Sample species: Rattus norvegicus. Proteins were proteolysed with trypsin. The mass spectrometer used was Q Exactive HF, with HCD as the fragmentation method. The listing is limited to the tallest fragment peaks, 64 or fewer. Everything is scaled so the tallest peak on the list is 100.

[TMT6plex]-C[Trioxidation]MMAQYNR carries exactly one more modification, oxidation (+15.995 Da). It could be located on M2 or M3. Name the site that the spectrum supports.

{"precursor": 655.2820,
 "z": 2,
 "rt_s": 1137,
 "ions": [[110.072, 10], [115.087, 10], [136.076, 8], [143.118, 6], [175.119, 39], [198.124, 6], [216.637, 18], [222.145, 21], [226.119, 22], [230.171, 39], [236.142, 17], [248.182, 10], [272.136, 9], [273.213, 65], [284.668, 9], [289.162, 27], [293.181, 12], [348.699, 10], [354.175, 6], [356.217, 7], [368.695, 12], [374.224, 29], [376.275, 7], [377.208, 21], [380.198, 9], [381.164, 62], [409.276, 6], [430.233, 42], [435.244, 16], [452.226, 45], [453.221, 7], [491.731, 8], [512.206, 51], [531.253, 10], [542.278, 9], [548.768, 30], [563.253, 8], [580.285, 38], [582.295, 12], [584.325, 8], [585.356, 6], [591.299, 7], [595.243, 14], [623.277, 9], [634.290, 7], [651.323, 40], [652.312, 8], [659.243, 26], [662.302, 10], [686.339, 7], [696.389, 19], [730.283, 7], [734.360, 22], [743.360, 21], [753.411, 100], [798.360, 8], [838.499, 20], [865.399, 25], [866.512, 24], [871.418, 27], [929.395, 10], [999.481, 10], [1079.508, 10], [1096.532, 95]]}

The modification must be on M3, not on M2, to fit b2 at 512.206 and y6 at 798.360. So it is M3: [TMT6plex]-C[Trioxidation]MM[Oxidation]AQYNR.

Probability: 90%
Assignments:
381.16: b1
512.21: b2
452.23: y3
651.32: y5
175.12: y1
230.17: whole tag
580.29: y4
289.16: y2
659.24: b3
865.40: y7-64
734.36: y6-64
595.24: b3-64
929.40: y7
272.14: y2-17
798.36: y6
136.08: imm. Y
563.25: y4-17
634.29: y5-17
730.28: b4